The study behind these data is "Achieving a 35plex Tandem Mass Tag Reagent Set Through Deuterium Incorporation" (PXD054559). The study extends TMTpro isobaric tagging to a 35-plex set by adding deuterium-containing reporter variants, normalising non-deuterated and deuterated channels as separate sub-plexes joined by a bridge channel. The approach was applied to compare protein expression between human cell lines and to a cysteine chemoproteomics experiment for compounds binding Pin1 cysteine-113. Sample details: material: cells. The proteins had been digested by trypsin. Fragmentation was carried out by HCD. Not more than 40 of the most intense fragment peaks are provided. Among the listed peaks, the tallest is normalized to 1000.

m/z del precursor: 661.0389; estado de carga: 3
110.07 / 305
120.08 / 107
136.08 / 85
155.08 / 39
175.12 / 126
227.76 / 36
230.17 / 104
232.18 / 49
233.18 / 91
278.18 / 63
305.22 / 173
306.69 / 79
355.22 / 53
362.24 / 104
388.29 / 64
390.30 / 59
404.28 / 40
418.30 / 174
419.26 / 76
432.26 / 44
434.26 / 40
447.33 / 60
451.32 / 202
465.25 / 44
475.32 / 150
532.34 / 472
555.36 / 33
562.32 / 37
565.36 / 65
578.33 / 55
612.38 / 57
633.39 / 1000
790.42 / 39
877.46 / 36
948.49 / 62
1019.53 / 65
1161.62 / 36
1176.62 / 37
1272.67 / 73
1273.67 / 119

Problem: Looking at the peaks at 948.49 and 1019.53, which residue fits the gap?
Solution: Here the gap is 71.04, a match for alanine (A) with its residue mass of 71.04.

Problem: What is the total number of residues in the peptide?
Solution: Length: 16 residues.

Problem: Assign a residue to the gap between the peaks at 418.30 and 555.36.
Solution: The spacing comes out at 137.06. That corresponds to histidine (H), residue mass 137.06.

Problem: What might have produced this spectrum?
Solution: (tmtpro)-LHGPPGVASAC(cam)QLLTR
Estimated probability: 99%

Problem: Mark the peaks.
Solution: 110.07 H immonium | 175.12 y1 | 278.18 b2²⁺ | 305.22 whole tag | 306.69 b3²⁺ | 355.22 b4²⁺ | 390.30 a1 | 418.30 b1 | 432.26 b6²⁺ | 555.36 b2 | 612.38 b3 | 790.42 y6 | 948.49 y8 | 1019.53 y9 | 1272.67 y12

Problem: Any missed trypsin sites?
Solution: No missed sites.

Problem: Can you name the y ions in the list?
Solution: y1, y6, y8, y9 and y12.

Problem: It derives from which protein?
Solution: Integrator complex subunit 5 (INTS5, Q6P9B9), residues 661 to 676.

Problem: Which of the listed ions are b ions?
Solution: b1, b2, b3, b4 and b6.